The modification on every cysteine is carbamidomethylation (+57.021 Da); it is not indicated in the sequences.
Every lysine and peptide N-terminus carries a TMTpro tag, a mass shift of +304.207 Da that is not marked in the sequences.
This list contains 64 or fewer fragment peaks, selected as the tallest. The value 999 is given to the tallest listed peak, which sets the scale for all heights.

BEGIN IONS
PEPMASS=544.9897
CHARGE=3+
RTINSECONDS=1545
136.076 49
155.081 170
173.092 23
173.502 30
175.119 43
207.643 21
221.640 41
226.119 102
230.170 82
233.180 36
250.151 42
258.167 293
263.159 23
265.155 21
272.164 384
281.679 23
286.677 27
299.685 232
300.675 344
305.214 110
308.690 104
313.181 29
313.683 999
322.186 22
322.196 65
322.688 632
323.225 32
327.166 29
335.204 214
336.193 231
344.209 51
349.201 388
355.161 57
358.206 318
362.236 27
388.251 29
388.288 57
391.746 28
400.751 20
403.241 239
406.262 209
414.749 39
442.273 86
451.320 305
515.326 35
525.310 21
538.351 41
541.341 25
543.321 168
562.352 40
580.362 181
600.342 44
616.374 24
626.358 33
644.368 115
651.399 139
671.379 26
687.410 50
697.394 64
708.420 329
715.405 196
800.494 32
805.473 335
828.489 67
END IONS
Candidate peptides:
  THTALPGAEK: 0.99
Modified residues: only the fixed ones | Error: -1.2 ppm | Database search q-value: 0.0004 | Taxon: Rattus norvegicus | Order not shown by the fragments: none
Fragment assignments: 451.32 -> y1; 580.36 -> y2; 651.40 -> y3; 708.42 -> y4; 805.47 -> y5; 403.24 -> y5 2+; 406.26 -> b1; 543.32 -> b2; 272.16 -> b2 2+; 644.37 -> b3; 322.69 -> b3 2+; 715.41 -> b4; 358.21 -> b4 2+; 828.49 -> b5; 414.75 -> b5 2+; 562.35 -> y2-H2O; 281.68 -> y2-H2O 2+; 525.31 -> b2-H2O; 263.16 -> b2-H2O 2+; 626.36 -> b3-H2O; 313.68 -> b3-H2O 2+; 697.39 -> b4-H2O; 349.20 -> b4-H2O 2+; 515.33 -> a2; 616.37 -> a3; 687.41 -> a4; 800.49 -> a5; 155.08 -> internal PG; 173.09 -> internal TA; 226.12 -> internal PGA; 355.16 -> internal PGAE; 305.21 -> whole tag

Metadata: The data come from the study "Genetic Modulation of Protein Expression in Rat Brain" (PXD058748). The specimen is from Rattus norvegicus. Recorded for this sample: material: whole brain. Proteins were digested with trypsin. Fragmentation by HCD; spectra measured on Orbitrap Fusion.